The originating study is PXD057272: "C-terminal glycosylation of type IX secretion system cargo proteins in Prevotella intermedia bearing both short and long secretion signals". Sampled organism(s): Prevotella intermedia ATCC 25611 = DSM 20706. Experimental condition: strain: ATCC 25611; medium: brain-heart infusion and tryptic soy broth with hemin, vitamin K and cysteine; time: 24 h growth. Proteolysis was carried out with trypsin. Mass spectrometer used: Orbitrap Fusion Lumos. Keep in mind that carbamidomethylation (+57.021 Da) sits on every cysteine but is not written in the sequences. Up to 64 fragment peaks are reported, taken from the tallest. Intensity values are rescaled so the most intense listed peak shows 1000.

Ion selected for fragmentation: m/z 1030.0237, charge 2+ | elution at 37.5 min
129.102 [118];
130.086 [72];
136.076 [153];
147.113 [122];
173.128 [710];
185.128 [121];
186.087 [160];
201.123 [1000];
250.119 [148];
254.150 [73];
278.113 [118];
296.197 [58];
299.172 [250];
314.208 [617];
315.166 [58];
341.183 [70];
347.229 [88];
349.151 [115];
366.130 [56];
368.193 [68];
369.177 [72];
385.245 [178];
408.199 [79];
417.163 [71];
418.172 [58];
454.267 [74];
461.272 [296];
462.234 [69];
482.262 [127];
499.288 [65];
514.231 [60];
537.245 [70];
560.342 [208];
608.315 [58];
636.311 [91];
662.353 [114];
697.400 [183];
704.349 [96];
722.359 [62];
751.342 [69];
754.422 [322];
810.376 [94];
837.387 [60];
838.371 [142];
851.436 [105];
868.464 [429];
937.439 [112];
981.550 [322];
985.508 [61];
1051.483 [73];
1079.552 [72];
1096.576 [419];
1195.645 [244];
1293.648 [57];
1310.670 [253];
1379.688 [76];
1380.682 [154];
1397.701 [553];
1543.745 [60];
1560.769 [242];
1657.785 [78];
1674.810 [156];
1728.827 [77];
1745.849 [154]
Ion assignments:
129.10 → y1-H2O+
130.09 → y1-NH3+
136.08 → imm(Y)
147.11 → y1+
173.13 → a2+
185.13 → int. IA
186.09 → int. AN
201.12 → b2+
250.12 → int. NY-CO
278.11 → int. NY
296.20 → b3-H2O+
299.17 → int. IAN
314.21 → b3+
315.17 → int. NSI
347.23 → y3+
349.15 → int. ANY
366.13 → int. YSD
385.25 → b4+
408.20 → int. NGHV
417.16 → int. SDVD
461.27 → y4+
462.23 → int. IANY
482.26 → b5-NH3+
499.29 → b5+
560.34 → y5+
662.35 → b6+
697.40 → y6+
754.42 → y7+
851.44 → y8-NH3+
868.46 → y8+
981.55 → y9+
1079.55 → y10-NH3+
1096.58 → y10+
1195.65 → y11+
1293.65 → y12-NH3+
1310.67 → y12+
1379.69 → y13-H2O+
1380.68 → y13-NH3+
1397.70 → y13+
1543.75 → y14-NH3+
1560.77 → y14+
1657.79 → y15-NH3+
1674.81 → y15+
1728.83 → y16-NH3+
1745.85 → y16+
Interpretation: SIIANYSDVDINGHVNSIK (confident)
Modifications: none; Molecular formula: C89H143N25O31; Calculated mass: 2058.0382 Da; Intensity explained: 86%; Bonds covered: 16 of 18; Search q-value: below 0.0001; Observed mass: 2058.033 Da; Stretches of unproven order: S1-I2, S17-I18